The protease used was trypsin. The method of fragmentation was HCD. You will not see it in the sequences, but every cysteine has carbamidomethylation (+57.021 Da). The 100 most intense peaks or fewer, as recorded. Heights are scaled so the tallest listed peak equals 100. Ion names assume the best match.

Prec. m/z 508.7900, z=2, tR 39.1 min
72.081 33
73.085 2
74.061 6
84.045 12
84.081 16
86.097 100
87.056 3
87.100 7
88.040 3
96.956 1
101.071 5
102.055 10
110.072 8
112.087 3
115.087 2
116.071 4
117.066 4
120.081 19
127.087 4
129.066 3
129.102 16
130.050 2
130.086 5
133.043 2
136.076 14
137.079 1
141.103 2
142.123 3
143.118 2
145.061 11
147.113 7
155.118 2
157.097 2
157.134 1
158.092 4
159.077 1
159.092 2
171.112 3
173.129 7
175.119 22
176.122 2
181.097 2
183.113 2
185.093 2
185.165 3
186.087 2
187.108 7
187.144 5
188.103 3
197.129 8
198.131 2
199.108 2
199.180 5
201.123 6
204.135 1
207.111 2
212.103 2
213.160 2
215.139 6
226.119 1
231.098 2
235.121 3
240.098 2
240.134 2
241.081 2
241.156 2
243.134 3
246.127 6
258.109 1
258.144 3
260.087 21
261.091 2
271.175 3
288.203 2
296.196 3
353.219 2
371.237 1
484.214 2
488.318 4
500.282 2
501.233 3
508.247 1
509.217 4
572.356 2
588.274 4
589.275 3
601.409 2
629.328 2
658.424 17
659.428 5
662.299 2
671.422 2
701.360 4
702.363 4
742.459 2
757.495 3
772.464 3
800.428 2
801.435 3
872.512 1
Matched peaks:
175.119 → y1 +R
288.203 → y2 +L
488.318 → y4 +SI
658.424 → y6 +GL
757.495 → y7 +V
872.512 → y8 +D
145.061 → b2 +SG
260.087 → b3 +D
158.092 → y1-NH3
271.175 → y2-NH3
117.066 → a2
129.102 → VG-CO internal
143.118 → GL-CO internal
157.097 → VG internal
171.112 → GL internal
173.129 → LS-CO internal
183.113 → LS-H2O internal
201.123 → LS internal
240.134 → GLS-H2O internal
258.144 → GLS internal
72.081 → Imm-V
86.097 → Imm-L/I
88.040 → Imm-D
112.087 → Imm-R-NH3
73.085 → Imm-V isotope
87.100 → Imm-L/I isotope
176.122 → y1 isotope
261.091 → b3 isotope
659.428 → y6 isotope
Candidate: SGDVGLSILR
Conf.: confident
Modifications: none
Error: -0.7 ppm
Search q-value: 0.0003
Neutral mass: 1015.565 Da